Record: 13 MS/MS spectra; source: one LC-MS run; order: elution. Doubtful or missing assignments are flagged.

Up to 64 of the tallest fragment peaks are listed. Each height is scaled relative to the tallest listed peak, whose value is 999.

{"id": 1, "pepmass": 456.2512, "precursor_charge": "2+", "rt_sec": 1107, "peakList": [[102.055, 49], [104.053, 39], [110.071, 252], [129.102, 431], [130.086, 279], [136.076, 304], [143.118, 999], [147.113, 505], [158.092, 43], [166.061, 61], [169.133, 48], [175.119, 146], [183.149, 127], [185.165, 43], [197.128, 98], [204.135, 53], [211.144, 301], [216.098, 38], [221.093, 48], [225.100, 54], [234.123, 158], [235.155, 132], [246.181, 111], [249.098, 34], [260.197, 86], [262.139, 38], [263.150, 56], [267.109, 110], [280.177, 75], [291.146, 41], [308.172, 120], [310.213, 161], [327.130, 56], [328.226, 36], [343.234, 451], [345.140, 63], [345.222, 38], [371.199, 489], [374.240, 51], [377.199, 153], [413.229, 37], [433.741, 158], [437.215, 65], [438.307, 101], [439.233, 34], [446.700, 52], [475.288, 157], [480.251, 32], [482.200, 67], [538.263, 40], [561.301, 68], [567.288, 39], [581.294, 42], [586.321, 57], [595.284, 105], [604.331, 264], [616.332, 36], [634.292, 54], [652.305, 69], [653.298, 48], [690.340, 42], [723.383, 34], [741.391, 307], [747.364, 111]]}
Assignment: [Carbamidomethyl]-IHETNLK
ID confidence: fairly high
Not ruled out: none
Modifications: carbamidomethylation on the N-terminus
Elemental formula: C39H66N12O13
Calculated mass: 910.4872 Da
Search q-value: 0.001
Precursor neutral mass: 910.488 Da
Matched peaks: 147.113 y1, 260.197 y2, 374.240 y3, 475.288 y4, 604.331 y5, 741.391 y6, 371.199 y6 2+, 308.172 b2, 437.215 b3, 538.263 b4, 652.305 b5, 129.102 y1-H2O, 130.086 y1-NH3, 586.321 y5-H2O, 723.383 y6-H2O, 634.292 b5-H2O, 143.118 a1, 280.177 a2, 216.098 TN internal, 249.098 HE-H2O internal, 267.109 HE internal, 327.130 ETN-H2O internal, 345.140 ETN internal, 482.200 HETN internal, 102.055 imm. E, 110.071 imm. H

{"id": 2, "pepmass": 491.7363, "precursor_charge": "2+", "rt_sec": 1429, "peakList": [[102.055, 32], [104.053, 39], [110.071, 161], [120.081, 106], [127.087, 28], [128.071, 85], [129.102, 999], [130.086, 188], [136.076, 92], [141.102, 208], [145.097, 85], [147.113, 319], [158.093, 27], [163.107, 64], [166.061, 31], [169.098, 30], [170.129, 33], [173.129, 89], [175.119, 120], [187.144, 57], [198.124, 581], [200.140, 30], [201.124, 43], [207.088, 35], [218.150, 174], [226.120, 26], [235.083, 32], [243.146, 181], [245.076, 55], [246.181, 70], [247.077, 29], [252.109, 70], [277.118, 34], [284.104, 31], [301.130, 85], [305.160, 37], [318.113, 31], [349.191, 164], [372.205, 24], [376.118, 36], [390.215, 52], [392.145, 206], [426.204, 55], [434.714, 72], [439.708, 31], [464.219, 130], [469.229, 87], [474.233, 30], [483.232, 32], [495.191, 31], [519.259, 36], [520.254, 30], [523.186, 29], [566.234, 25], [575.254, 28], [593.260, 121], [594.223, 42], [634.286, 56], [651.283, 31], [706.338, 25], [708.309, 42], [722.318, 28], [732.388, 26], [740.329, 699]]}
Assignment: [Carbamidomethyl]-GKFEDMAK
ID confidence: fairly high
Not ruled out: none
Modifications: carbamidomethylation on the N-terminus
Elemental formula: C42H67N11O14S
Calculated mass: 981.4590 Da
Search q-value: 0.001
Precursor neutral mass: 981.458 Da
Matched peaks: 147.113 y1, 218.150 y2, 349.191 y3, 464.219 y4, 593.260 y5, 740.329 y6, 434.714 y7 2+, 243.146 b2, 390.215 b3, 519.259 b4, 634.286 b5, 129.102 y1-H2O, 130.086 y1-NH3, 200.140 y2-H2O, 201.124 y2-NH3, 575.254 y5-H2O, 722.318 y6-H2O, 426.204 y7-NH3 2+, 226.120 b2-NH3, 372.205 b3-H2O, 318.113 DMA internal, 376.118 EDM internal, 392.145 FED internal, 523.186 FEDM internal, 102.055 imm. E, 104.053 imm. M, 120.081 imm. F

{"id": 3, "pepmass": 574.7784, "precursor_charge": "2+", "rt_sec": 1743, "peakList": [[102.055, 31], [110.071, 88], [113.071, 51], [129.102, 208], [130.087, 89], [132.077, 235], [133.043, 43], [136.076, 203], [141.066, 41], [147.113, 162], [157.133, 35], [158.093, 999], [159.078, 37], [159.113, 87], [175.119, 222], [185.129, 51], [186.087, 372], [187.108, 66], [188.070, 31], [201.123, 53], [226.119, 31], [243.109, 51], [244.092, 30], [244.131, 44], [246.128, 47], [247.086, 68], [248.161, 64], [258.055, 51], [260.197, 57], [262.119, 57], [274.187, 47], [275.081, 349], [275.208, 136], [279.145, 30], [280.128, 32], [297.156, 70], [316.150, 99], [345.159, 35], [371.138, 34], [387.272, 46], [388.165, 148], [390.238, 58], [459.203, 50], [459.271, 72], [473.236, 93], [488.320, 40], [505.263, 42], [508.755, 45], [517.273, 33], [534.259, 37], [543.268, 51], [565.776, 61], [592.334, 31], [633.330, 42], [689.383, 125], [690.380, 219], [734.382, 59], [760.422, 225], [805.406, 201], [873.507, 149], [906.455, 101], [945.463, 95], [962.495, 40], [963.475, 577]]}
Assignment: [Carbamidomethyl]-GAGTDDSTLVR
ID confidence: low
Not ruled out: none
Precursor neutral mass: 1147.542 Da
Matched peaks: 175.119 y1, 274.187 y2, 387.272 y3, 488.320 y4, 690.380 y6, 805.406 y7, 906.455 y8, 963.475 y9, 186.087 b2, 243.109 b3, 945.463 y9-H2O, 473.236 y9-H2O 2+, 508.755 y10-H2O 2+, 158.093 a2, 565.776 precursor-H2O 2+, 141.066 GT-H2O internal, 159.078 GT internal

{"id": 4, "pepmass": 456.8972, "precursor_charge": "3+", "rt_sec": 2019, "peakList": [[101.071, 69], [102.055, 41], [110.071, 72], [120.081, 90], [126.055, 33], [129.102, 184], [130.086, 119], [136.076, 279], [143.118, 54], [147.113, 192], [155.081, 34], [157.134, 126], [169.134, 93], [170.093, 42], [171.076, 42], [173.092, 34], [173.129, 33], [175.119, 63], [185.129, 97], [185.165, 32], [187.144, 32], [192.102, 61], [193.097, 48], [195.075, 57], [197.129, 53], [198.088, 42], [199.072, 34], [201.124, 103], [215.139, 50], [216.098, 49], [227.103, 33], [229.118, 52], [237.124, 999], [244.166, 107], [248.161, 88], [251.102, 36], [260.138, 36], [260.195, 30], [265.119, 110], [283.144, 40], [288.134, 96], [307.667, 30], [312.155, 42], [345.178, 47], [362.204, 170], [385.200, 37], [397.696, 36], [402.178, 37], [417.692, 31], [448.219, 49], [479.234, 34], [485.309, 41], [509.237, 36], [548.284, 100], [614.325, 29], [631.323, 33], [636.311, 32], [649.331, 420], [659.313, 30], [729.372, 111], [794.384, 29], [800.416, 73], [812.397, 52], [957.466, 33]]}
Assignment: QSPVDIDTH[Carbamidomethyl]TAK
ID confidence: very low
Not ruled out: none
Precursor neutral mass: 1367.670 Da
Matched peaks: 147.113 y1, 614.325 y5, 307.667 y5 2+, 957.466 y8, 479.234 y8 2+, 385.200 y10 3+, 216.098 b2, 129.102 y1-H2O, 130.086 y1-NH3, 201.124 y2-NH3, 198.088 b2-H2O, 199.072 b2-NH3, 509.237 b5-H2O, 101.071 a1, 110.071 imm. H

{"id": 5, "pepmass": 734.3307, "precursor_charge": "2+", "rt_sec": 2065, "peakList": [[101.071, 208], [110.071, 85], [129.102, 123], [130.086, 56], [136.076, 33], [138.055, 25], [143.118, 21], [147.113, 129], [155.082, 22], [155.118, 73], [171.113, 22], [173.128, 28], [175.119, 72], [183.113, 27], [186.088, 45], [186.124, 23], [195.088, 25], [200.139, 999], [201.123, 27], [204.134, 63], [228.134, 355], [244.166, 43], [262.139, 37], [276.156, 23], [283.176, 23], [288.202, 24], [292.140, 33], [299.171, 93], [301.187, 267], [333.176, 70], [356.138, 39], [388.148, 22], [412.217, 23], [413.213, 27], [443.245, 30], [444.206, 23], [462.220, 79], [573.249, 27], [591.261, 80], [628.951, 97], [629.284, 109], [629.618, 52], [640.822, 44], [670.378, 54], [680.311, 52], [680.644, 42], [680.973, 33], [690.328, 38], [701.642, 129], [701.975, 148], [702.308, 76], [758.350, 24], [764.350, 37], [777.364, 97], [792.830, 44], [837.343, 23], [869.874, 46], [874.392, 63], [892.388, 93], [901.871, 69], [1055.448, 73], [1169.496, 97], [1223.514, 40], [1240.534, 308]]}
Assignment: [Carbamidomethyl]-AVANYDSVEEGEK
ID confidence: medium
Not ruled out: none
Precursor neutral mass: 1466.647 Da
Matched peaks: 147.113 y1, 276.156 y2, 333.176 y3, 462.220 y4, 591.261 y5, 690.328 y6, 777.364 y7, 892.388 y8, 1055.448 y9, 1169.496 y10, 1240.534 y11, 228.134 b2, 299.171 b3, 413.213 b4, 129.102 y1-H2O, 130.086 y1-NH3, 444.206 y4-H2O, 573.249 y5-H2O, 1223.514 y11-NH3, 101.071 a1, 200.139 a2, 143.118 VA-CO internal, 171.113 VA internal, 186.088 AN internal, 136.076 imm. Y

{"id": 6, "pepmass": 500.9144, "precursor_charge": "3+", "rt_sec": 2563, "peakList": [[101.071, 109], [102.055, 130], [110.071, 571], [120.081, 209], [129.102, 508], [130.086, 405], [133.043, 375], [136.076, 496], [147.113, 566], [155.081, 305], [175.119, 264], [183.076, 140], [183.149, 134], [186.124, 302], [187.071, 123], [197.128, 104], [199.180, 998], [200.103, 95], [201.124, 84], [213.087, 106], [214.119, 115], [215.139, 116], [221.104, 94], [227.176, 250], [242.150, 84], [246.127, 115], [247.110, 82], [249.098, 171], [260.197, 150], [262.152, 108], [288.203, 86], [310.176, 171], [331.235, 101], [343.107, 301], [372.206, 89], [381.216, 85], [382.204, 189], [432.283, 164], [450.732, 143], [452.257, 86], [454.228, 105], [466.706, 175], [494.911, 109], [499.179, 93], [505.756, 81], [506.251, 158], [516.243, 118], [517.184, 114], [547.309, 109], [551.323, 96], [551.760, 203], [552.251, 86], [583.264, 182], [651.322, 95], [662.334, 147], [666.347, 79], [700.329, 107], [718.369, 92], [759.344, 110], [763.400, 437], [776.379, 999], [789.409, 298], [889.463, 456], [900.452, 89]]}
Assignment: QAC[Carbamidomethyl]LQHPDVAAYK
ID confidence: high
Not ruled out: none
Modifications: carbamidomethylation on C3
Elemental formula: C65H101N19O20S
Calculated mass: 1499.7191 Da
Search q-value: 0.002
Precursor neutral mass: 1499.721 Da
Matched peaks: 147.113 y1, 310.176 y2, 381.216 y3, 452.257 y4, 551.323 y5, 666.347 y6, 763.400 y7, 382.204 y7 2+, 900.452 y8, 450.732 y8 2+, 651.322 y11 2+, 200.103 b2, 129.102 y1-H2O, 130.086 y1-NH3, 505.756 y9-H2O 2+, 506.251 y9-NH3 2+, 183.076 b2-NH3, 343.107 b3-NH3, 583.264 b5-H2O, 466.706 b8-H2O 2+, 516.243 b9-H2O 2+, 551.760 b10-H2O 2+, 552.251 b10-NH3 2+, 101.071 a1, 494.911 precursor-H2O 3+, 242.150 VAA internal, 454.228 PDVAA internal, 110.071 imm. H, 133.043 imm. C(cam), 136.076 imm. Y

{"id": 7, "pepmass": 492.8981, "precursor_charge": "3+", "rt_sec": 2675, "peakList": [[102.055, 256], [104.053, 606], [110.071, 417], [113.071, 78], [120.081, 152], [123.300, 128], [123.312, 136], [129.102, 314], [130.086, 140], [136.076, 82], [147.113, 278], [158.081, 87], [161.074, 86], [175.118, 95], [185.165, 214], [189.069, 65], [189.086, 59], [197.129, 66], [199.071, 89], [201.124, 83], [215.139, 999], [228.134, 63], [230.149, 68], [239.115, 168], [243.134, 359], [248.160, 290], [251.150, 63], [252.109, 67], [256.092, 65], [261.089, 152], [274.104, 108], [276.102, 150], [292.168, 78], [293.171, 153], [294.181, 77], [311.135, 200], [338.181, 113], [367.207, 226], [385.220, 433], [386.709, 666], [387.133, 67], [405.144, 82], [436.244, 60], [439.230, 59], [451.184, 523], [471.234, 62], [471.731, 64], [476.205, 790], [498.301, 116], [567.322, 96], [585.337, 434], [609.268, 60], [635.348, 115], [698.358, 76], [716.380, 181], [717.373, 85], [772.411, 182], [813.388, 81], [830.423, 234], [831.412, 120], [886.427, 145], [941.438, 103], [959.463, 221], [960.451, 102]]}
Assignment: LESGMQ[Deamidated]NMSIHTK
ID confidence: medium
Not ruled out: LESGMQN[Deamidated]MSIHTK (very low)
The doubt is over which residue is modified.
Precursor neutral mass: 1475.672 Da
Matched peaks for the leading candidate: 147.113 y1, 248.160 y2, 385.220 y3, 498.301 y4, 585.337 y5, 293.171 y5 2+, 716.380 y6, 830.423 y7, 959.463 y8, 243.134 b2, 129.102 y1-H2O, 130.086 y1-NH3, 230.149 y2-H2O, 367.207 y3-H2O, 567.322 y5-H2O, 698.358 y6-H2O, 813.388 y7-NH3, 941.438 y8-H2O, 471.234 y8-H2O 2+, 609.268 y11-NH3 2+, 215.139 a2, 161.074 GM-CO internal, 189.069 GM internal, 201.124 SI internal, 239.115 HT internal, 251.150 IH internal, 256.092 ESG-H2O internal, 261.089 MQ[Deamidated] internal, 274.104 ESG internal, 276.102 SGM internal, 338.181 SIH internal, 405.144 ESGM internal, 439.230 SIHT internal, 102.055 imm. E, 104.053 imm. M, 110.071 imm. H

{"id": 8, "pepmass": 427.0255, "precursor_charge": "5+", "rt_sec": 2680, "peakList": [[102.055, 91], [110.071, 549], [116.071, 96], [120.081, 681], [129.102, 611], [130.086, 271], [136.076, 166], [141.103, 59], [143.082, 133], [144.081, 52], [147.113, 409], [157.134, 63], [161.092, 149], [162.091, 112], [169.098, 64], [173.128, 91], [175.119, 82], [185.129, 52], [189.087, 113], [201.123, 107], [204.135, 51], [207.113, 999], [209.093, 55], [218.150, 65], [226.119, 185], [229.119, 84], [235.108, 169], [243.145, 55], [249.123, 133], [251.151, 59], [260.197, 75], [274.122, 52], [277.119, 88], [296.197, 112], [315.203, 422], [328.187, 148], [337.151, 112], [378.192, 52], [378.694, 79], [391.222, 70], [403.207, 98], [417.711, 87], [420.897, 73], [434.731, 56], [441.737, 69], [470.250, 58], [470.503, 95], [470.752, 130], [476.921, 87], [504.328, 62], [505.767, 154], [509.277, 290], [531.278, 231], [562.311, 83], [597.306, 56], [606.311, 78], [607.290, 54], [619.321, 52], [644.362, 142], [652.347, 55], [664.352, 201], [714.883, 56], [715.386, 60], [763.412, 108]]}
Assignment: SFENKPPAHIAASHLSEPAK
ID confidence: high
Not ruled out: none
Modifications: none
Elemental formula: C95H147N27O29
Calculated mass: 2130.0858 Da
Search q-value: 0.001
Precursor neutral mass: 2130.091 Da
Matched peaks: 147.113 y1, 218.150 y2, 315.203 y3, 531.278 y5, 644.362 y6, 434.731 y8 2+, 470.250 y9 2+, 505.767 y10 2+, 562.311 y11 2+, 420.897 y12 3+, 714.883 y14 2+, 476.921 y14 3+, 763.412 y15 2+, 509.277 y15 3+, 235.108 b2, 129.102 y1-H2O, 130.086 y1-NH3, 201.123 y2-NH3, 207.113 a2, 141.103 PA-CO internal, 143.082 AA internal, 157.134 IA-CO internal, 169.098 PA internal, 185.129 IA internal, 243.145 NK internal, 249.123 FE-CO internal, 251.151 HI internal, 277.119 FE internal, 403.207 PPAH internal, 102.055 imm. E, 110.071 imm. H, 120.081 imm. F, 715.386 y14 2+ iso1

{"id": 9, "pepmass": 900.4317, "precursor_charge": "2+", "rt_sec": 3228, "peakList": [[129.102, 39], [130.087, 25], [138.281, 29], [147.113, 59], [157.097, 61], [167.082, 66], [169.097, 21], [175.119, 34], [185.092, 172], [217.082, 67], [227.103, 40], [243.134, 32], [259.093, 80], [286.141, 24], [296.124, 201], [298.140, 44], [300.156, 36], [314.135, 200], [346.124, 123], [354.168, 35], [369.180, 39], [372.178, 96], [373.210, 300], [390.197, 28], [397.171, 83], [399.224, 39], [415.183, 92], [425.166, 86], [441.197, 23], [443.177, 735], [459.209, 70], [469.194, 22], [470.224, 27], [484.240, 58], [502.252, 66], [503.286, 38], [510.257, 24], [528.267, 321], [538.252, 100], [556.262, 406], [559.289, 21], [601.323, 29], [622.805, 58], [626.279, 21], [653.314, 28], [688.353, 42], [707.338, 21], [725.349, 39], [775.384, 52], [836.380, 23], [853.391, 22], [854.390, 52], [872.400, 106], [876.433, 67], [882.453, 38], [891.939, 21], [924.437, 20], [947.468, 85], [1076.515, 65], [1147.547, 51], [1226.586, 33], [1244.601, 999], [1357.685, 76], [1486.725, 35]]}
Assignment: PSEELPAEATSSVEPEK
ID confidence: high
Not ruled out: none
Modifications: none
Elemental formula: C76H122N18O32
Calculated mass: 1798.8473 Da
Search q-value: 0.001
Precursor neutral mass: 1798.849 Da
Matched peaks: 147.113 y1, 373.210 y3, 502.252 y4, 601.323 y5, 688.353 y6, 775.384 y7, 876.433 y8, 947.468 y9, 1076.515 y10, 1147.547 y11, 1244.601 y12, 622.805 y12 2+, 1357.685 y13, 1486.725 y14, 185.092 b2, 314.135 b3, 443.177 b4, 556.262 b5, 653.314 b6, 853.391 b8, 924.437 b9, 129.102 y1-H2O, 130.087 y1-NH3, 484.240 y4-H2O, 1226.586 y12-H2O, 167.082 b2-H2O, 296.124 b3-H2O, 425.166 b4-H2O, 538.252 b5-H2O, 157.097 a2, 286.141 a3, 415.183 a4, 528.267 a5, 169.097 PA internal, 217.082 SE internal, 227.103 EP internal, 243.134 EL internal, 259.093 EE internal, 298.140 PAE internal, 346.124 SEE internal, 354.168 EEL-H2O internal, 369.180 PAEA internal, 372.178 EEL internal, 459.209 SEEL internal, 470.224 PAEAT internal

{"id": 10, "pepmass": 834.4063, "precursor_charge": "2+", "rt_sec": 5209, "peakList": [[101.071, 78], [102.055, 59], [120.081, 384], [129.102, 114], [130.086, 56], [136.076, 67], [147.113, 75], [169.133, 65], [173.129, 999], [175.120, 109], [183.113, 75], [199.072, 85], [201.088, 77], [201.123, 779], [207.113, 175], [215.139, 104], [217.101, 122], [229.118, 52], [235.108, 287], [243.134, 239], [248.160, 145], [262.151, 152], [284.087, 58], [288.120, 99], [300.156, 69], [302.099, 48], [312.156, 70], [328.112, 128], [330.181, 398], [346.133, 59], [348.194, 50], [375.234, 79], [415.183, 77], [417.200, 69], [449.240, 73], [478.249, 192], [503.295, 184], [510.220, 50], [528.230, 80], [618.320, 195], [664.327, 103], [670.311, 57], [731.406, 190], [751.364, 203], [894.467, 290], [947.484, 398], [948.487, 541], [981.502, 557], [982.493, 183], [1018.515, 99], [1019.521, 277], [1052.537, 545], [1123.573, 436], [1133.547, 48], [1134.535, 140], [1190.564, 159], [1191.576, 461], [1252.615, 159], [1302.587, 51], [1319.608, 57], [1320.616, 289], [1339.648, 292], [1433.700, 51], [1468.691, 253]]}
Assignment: FSLEGDAPVSWTETK at M+1
ID confidence: high
Not ruled out: none
Modifications: none
Elemental formula: C75H111N17O26
Calculated mass: 1665.7886 Da
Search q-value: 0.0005
Precursor neutral mass: 1666.798 Da (M+1 peak)
Matched peaks: 147.113 y1, 248.160 y2, 478.249 y4, 664.327 y5, 751.364 y6, 947.484 y8, 1018.515 y9, 1133.547 y10, 1190.564 y11, 1319.608 y12, 235.108 b2, 348.194 b3, 129.102 y1-H2O, 130.086 y1-NH3, 417.200 y7-NH3 2+, 1302.587 y12-NH3, 217.101 b2-H2O, 330.181 b3-H2O, 207.113 a2, 284.087 EGD-H2O internal, 300.156 LEG internal, 302.099 EGD internal, 415.183 LEGD internal, 102.055 imm. E, 120.081 imm. F, 948.487 y8 iso1, 1019.521 y9 iso1, 1191.576 y11 iso1, 1320.616 y12 iso1

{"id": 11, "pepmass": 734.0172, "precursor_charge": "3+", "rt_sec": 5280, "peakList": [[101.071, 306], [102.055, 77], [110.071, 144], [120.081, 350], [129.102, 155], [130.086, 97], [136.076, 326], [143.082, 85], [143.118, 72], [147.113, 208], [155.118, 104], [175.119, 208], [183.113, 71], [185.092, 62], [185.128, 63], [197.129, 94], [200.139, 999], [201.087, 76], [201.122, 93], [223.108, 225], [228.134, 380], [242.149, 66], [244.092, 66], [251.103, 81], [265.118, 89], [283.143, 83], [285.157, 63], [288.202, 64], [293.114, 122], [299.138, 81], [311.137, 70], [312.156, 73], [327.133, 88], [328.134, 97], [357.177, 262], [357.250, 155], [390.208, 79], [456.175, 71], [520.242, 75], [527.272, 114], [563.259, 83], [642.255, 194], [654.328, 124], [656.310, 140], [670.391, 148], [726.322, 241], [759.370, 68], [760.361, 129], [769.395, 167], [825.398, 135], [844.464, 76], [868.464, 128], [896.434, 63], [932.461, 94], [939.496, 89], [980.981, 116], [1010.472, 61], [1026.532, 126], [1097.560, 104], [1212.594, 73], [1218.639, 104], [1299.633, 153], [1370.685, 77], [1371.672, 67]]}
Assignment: [Carbamidomethyl]-AVEYYFASDASAVIEHTNR
ID confidence: medium
Not ruled out: none
Precursor neutral mass: 2199.030 Da
Matched peaks: 175.119 y1, 390.208 y3, 527.272 y4, 656.310 y5, 769.395 y6, 868.464 y7, 939.496 y8, 1026.532 y9, 1097.560 y10, 1212.594 y11, 1299.633 y12, 759.370 y14 2+, 228.134 b2, 357.177 b3, 520.242 b4, 101.071 a1, 200.139 a2, 265.118 EY-CO internal, 283.143 YF-CO internal, 293.114 EY internal, 299.138 YY-CO internal, 311.137 YF internal, 327.133 YY internal, 456.175 EYY internal, 102.055 imm. E, 110.071 imm. H, 120.081 imm. F, 136.076 imm. Y

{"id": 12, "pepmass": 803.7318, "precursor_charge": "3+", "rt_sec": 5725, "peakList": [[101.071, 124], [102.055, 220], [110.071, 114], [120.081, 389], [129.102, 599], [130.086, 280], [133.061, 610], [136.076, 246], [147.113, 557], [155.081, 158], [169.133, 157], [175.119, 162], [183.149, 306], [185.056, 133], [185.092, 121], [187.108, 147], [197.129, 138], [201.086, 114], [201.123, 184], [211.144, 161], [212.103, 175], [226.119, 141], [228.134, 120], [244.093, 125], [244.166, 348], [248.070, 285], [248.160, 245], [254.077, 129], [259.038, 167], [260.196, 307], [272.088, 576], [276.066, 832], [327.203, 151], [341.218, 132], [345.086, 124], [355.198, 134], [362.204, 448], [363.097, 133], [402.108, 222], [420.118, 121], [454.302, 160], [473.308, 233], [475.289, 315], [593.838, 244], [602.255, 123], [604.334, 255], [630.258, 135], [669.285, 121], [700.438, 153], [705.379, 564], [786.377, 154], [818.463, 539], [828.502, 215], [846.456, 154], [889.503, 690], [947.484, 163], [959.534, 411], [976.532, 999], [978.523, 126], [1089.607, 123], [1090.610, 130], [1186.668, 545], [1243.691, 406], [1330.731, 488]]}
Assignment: KNPGVGN[Ammonia-loss]GDDEAAELMQQVNVLK
ID confidence: very low
Not ruled out: KN[Ammonia-loss]PGVGNGDDEAAELMQQVNVLK (very low)
The doubt is over which residue is modified.
Precursor neutral mass: 2408.174 Da
Matched peaks for the leading candidate: 147.113 y1, 260.196 y2, 473.308 y4, 700.438 y6, 828.502 y7, 959.534 y8, 669.285 b14 2+, 129.102 y1-H2O, 130.086 y1-NH3, 226.119 b2-NH3, 101.071 imm. Q, 102.055 imm. E

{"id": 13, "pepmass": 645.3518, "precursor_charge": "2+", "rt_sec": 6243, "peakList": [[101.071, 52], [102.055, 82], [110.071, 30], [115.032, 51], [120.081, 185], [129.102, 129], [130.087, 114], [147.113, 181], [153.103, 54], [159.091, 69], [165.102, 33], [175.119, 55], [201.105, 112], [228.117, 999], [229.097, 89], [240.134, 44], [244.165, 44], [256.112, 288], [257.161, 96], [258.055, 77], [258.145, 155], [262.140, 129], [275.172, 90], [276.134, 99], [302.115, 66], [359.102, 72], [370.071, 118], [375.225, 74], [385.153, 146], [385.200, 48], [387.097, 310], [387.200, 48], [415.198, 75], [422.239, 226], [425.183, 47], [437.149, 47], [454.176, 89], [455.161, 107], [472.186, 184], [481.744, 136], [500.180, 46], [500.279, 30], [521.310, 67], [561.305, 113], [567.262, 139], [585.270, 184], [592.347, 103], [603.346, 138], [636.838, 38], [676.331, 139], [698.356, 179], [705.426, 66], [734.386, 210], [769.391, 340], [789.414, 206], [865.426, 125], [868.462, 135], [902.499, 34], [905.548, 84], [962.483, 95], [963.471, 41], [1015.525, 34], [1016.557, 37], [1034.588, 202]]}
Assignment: unassigned
Precursor neutral mass: 1288.689 Da

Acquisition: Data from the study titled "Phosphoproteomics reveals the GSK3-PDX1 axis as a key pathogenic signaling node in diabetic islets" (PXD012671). Species in the dataset: Homo sapiens and Mus musculus. Sample details: material: pancreatic islets. Proteins were proteolysed with trypsin. The measurements used Q Exactive as the mass spectrometer and HCD for fragmentation.